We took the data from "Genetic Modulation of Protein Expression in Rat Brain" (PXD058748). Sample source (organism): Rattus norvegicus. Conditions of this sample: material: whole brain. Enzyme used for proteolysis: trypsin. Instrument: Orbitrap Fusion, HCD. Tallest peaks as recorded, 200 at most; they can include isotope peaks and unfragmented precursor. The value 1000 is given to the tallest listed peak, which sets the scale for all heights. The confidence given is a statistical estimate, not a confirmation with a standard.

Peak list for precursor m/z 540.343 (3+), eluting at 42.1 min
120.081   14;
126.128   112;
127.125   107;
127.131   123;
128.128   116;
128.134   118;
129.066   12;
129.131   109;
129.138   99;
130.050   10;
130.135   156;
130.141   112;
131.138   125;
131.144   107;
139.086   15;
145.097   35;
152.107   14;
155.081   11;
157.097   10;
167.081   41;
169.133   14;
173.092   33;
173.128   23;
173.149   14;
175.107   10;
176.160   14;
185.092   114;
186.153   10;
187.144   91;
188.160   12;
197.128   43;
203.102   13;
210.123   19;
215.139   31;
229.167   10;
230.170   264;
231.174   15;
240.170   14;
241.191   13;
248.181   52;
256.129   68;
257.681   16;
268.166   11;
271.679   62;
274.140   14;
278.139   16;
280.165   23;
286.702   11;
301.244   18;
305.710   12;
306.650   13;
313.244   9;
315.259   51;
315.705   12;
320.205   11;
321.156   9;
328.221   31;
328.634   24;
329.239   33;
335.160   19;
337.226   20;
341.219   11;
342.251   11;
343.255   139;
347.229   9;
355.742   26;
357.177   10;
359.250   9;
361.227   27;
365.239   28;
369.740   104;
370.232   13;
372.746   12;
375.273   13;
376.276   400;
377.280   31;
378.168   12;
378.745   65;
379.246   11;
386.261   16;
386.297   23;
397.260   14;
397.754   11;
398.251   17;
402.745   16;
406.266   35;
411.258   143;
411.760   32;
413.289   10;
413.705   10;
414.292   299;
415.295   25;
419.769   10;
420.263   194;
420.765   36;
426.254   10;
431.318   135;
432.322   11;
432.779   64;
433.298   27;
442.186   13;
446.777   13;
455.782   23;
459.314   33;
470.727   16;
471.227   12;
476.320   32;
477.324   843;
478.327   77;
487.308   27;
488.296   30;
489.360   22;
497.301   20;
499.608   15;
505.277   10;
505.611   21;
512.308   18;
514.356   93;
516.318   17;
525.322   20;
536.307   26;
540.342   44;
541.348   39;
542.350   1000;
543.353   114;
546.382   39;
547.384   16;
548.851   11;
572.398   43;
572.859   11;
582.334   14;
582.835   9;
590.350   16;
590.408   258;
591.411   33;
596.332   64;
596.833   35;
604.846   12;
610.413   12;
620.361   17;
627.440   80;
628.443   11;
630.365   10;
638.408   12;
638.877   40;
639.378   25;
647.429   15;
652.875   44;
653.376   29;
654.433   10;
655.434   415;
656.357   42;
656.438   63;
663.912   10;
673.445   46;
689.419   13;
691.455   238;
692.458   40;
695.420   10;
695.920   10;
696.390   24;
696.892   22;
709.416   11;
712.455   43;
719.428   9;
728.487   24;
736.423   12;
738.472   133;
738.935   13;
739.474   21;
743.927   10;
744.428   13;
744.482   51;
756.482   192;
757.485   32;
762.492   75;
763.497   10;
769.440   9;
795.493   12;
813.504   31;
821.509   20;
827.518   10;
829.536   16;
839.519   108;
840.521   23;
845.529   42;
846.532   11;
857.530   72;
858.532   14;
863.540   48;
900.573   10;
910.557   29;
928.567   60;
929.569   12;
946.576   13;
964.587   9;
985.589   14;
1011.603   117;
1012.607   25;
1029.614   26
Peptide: (tmt)-LAQLTTATLTK(tmt) (very strong)
Modifications: a TMT 6/10/11-plex tag on the N-terminus and a TMT 6/10/11-plex tag on K11
Formula: C67[13C]8H133N15[15N]2O21
Matched intensity: 73%
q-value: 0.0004
Explained peaks:
126.128: reporter
127.125: reporter
127.131: reporter
128.128: reporter
128.134: reporter
129.131: reporter
129.138: reporter
130.135: reporter
130.141: reporter
131.138: reporter
131.144: reporter
145.097: internal TA-28
155.081: internal TA-18
173.092: internal TA
175.107: internal TT-28
185.092: internal TT-18
187.144: internal LT-28
197.128: internal LT-18
203.102: internal TT
215.139: internal LT
230.170: intact tag
231.174: intact tag M+1
256.129: internal TTA-18
274.140: internal TTA
286.702: y3-18^2
315.259: a1
337.226: y4-18^2
343.255: b1
359.250: y1-17
372.746: y5-18^2
376.276: y1
377.280: y1 M+1
386.297: a2
414.292: b2
415.295: b2 M+1
459.314: y2-18
477.324: y2
478.327: y2 M+1
514.356: a3
525.322: b3-17
540.342: prec^3
542.350: b3
543.353: b3 M+1
572.398: y3-18
590.408: y3
591.411: y3 M+1
627.440: a4
628.443: a4 M+1
638.408: b4-17
655.434: b4
656.438: b4 M+1
673.445: y4-18
691.455: y4
692.458: y4 M+1
728.487: a5
738.472: b5-18
739.474: b5-18 M+1
744.482: y5-18
756.482: b5
757.485: b5 M+1
762.492: y5
763.497: y5 M+1
829.536: a6
839.519: b6-18
840.521: b6-18 M+1
845.529: y6-18
846.532: y6-18 M+1
857.530: b6
858.532: b6 M+1
863.540: y6
900.573: a7
910.557: b7-18
928.567: b7
929.569: b7 M+1
946.576: y7-18
964.587: y7
1011.603: b8-18
1012.607: b8-18 M+1
1029.614: b8